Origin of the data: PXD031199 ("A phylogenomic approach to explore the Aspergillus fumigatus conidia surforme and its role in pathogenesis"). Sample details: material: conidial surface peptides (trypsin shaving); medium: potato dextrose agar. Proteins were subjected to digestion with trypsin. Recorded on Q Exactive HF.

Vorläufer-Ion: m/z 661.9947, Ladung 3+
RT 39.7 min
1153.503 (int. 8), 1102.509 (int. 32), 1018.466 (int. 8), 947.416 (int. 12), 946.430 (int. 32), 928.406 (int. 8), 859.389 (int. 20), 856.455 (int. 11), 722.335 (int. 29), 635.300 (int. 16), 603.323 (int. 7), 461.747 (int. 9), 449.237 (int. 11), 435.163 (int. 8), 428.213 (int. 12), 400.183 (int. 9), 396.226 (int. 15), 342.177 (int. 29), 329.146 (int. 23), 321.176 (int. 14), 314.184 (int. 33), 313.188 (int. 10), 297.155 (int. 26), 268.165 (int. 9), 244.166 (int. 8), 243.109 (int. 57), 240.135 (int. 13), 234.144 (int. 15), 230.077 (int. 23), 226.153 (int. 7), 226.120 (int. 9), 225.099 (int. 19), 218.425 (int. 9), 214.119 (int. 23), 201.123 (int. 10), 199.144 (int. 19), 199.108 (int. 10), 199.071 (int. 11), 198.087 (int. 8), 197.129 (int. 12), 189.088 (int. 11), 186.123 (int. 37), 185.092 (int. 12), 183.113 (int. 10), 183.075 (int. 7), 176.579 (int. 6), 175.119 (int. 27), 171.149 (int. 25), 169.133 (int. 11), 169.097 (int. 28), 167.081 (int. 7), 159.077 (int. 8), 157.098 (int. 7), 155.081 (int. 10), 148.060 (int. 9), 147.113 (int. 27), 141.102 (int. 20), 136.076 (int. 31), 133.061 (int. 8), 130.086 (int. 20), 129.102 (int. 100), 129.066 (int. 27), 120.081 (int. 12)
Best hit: GANVVVNDLGVSHSGEGASSK 0.99
Modifications: none
Chemical formula: C81H134N26O32
Precursor mass error: -1.8 ppm
Share of listed intensity explained: 49%
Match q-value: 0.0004
Neutral mass: 1982.962 Da
Order taken from the database: G1-A2, V5-L9, G10-V11, G15-E16, G17-A18
Explained peaks: 147.113: y1, 234.144: y2, 321.176: y3, 449.237: y5, 635.300: y7, 722.335: y8, 859.389: y9, 946.430: y10, 1102.509: y12, 129.066: b2, 243.109: b3, 342.177: b4, 129.102: y1-H2O, 130.086: y1-NH3, 928.406: y10-H2O, 225.099: b3-H2O, 314.184: a4, 313.188: internal NVV, 329.146: internal VND, 400.183: internal NDLG, 428.213: internal VVND